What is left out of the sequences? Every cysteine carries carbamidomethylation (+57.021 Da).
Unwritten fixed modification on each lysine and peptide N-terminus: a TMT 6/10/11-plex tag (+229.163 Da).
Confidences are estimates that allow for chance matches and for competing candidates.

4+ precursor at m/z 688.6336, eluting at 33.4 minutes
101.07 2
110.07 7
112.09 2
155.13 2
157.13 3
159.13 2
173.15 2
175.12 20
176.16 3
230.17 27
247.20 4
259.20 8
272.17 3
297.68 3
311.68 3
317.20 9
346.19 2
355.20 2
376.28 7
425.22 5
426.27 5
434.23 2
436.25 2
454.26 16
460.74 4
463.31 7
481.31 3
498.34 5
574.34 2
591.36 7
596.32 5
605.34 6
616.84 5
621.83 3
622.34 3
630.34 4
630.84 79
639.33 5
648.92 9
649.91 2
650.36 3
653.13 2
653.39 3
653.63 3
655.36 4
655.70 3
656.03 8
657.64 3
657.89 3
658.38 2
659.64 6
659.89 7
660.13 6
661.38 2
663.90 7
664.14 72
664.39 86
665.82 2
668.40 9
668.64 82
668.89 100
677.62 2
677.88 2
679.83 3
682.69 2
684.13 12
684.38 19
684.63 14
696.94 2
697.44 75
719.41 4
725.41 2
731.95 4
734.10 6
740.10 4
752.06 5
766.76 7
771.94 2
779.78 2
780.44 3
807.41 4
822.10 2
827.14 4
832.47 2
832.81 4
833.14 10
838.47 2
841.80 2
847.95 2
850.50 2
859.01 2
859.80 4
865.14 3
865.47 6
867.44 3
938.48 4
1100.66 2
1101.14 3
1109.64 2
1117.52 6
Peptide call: SHPASASAPRS(+79.97)PPAATTKPLLR - confident, 99%
Modified residues: phosphorylation on S11
Molecular formula: C112[13C]8H202N33[15N]2O36P
Precursor error: +2.0 ppm
Matched intensity: 55%
From protein: Membrane progesterone receptor epsilon (Paqr9, Q6TCG2)
Protein's organism: Mus musculus
Order not shown by the fragments: P3-A4, A6-S7, P9-R10, P13-K18, P19-L20
Annotated peaks: 110.07: H immonium, 112.09: R-NH3 immonium, 175.12: y(1), 230.17: cleaved tag, 311.68: b(4)^2, 317.20: b(1), 346.19: b(5)-H2O^2, 355.20: b(5)^2, 425.22: b(7)-H2O^2, 426.27: a(2), 434.23: b(7)^2, 436.25: b(2)-H2O, 454.26: b(2), 460.74: b(8)-H2O^2, 481.31: y(4)-NH3, 498.34: y(4), 596.32: b(10)^2, 630.84: b(11)-H3PO4^2, 648.92: y(10)^2, 664.14: parent-H3PO4^4, 664.39: parent-H3PO4^4+i, 679.83: b(11)^2, 684.13: parent-H2O^4, 684.38: parent-NH3^4, 684.63: parent-NH3^4+i, 697.44: y(11)^2, 731.95: y(12)-H3PO4^2, 752.06: b(18)^3, 766.76: y(20)^3, 771.94: y(12)-H2O^2, 822.10: b(20)^3, 859.80: b(21)^3, 867.44: b(7), 938.48: b(8), 1100.66: y(20)-H3PO4^2

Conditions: The sample originates from Mus musculus. Sample conditions: material: liver; extract: phosphopeptides (IMAC enrichment). Digest: trypsin. Spectra were recorded on Q Exactive Plus using HCD fragmentation.